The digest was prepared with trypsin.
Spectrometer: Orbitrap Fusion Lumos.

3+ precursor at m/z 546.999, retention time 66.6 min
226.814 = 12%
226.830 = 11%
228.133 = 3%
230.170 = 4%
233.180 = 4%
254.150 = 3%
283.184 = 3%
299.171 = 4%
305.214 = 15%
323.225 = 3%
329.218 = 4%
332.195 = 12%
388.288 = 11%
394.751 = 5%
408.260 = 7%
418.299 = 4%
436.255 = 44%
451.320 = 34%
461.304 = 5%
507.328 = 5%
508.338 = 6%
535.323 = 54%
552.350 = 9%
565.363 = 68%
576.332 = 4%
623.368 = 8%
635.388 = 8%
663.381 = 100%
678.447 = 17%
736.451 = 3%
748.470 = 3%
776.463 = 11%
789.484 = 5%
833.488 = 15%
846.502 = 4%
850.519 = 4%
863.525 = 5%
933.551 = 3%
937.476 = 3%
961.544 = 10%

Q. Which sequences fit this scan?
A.
* [+304.2071]-MVQIGQINK[+304.2071] [0.99]

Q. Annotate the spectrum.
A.
m/z 663.38: b3
m/z 565.36: y2
m/z 535.32: b2
m/z 436.26: b1
m/z 451.32: y1
m/z 678.45: y3
m/z 833.49: b5
m/z 305.21: cleaved tag
m/z 776.46: b4
m/z 961.54: b6
m/z 635.39: a3
m/z 408.26: a1
m/z 863.53: y5
m/z 789.48: y4-NH3
m/z 507.33: a2
m/z 846.50: y5-NH3
m/z 299.17: internal-QIG
m/z 933.55: a6
m/z 228.13: internal-VQ
m/z 748.47: a4
m/z 283.18: y2^2+

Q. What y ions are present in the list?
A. y1, y2, y3 and y5.

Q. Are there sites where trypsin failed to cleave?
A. Missed cleavages: none.

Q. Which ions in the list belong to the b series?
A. b1, b2, b3, b4, b5 and b6.